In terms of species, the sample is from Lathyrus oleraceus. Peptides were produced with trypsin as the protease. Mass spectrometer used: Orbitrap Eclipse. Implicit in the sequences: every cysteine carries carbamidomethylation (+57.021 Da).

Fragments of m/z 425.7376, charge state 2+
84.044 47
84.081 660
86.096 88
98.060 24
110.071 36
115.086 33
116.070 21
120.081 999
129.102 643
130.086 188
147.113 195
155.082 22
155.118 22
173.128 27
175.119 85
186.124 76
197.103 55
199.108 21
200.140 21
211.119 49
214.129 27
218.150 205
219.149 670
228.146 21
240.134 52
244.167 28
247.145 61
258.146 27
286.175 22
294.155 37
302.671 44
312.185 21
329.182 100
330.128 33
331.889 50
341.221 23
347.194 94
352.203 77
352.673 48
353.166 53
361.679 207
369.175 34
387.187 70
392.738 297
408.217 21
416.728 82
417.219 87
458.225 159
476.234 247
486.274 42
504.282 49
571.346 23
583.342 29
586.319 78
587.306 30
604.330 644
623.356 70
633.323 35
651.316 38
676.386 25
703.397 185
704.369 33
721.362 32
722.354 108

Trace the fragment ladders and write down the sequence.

The precursor ion at m/z 425.7376 carries charge 2+, so its neutral mass is 849.461 Da.

Stepping through the y ions from the C-terminus, beginning from water plus a proton (19.018):
y1 147.113: +128.095 = K
y2 218.150: +71.037 = A
y3 347.194: +129.044 = E
y4 476.234: +129.040 = E
y5 604.330: +128.096 = K
y6 703.397: +99.067 = V
MH+ minus the last y ion: 147.07 = F

b series, read from the N-terminus, beginning at a proton (1.007):
b2 247.145: +246.138 = tentatively F + V, order unknown
b4 504.282: +257.137 = tentatively E + K, or R + T, order unknown
b5 633.323: +129.041 = E
b6 704.369: +71.046 = A
Spacing between the final b ion and MH+ minus water: 128.09 = K

The peptide comes out as FVKEEAK, calculated mass 849.460 Da.

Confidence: 0.99
Assignments: y1 147.113; y2 218.150; y3 347.194; y4 476.234; y5 604.330; y5 2+ 302.671; y6 703.397; y6 2+ 352.203; b2 247.145; b4 504.282; b5 633.323; b6 704.369; y1-H2O 129.102; y1-NH3 130.086; y2-H2O 200.140; y3-H2O 329.182; y4-H2O 458.225; y5-H2O 586.319; y5-NH3 587.306; y5-NH3 2+ 294.155; b4-H2O 486.274; a2 219.149; precursor-H2O 2+ 416.728; precursor-NH3 2+ 417.219; int. KE-H2O 240.134; int. KE 258.146; int. EEA 330.128; int. KEE-H2O 369.175; int. KEE 387.187; Imm-E-H2O 84.044; Imm-K-NH3 84.081; Imm-F 120.081